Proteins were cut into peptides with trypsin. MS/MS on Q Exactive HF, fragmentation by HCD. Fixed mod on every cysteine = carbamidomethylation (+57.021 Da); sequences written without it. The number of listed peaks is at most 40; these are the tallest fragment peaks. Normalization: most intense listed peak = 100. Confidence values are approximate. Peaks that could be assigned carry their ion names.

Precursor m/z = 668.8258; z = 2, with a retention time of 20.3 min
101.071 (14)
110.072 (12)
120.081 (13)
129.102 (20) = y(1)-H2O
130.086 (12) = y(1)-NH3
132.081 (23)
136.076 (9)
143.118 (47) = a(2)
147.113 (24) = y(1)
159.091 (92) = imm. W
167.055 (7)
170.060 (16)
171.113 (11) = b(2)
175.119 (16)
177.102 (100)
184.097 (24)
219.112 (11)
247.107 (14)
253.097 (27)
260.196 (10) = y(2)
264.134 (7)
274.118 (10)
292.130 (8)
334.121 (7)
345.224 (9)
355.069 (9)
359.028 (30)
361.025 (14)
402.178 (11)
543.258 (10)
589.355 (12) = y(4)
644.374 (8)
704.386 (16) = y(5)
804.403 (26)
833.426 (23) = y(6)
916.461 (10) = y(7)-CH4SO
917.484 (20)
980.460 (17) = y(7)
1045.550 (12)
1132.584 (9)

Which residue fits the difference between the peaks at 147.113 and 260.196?
The peaks are 113.083 apart, matching leucine or isoleucine (L/I) with residue mass 113.084.

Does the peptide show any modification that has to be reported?
The answer is yes: oxidation on M4 and succinylation on K8.

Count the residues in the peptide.
Number of residues: 10.

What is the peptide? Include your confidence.
AVWM[+15.9949]EDTK[+100.0160]LK
How sure: confident
Runners-up: none in contention

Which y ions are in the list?
y1, y2, y4, y5, y6 and y7.

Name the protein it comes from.
Acyl-coenzyme A thioesterase 9, mitochondrial (Acot9, Q9R0X4), residues 285 to 294 (other genes whose proteins hold it: 1).

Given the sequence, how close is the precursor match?
The calculated m/z is 668.8263, so the error is -0.8 ppm.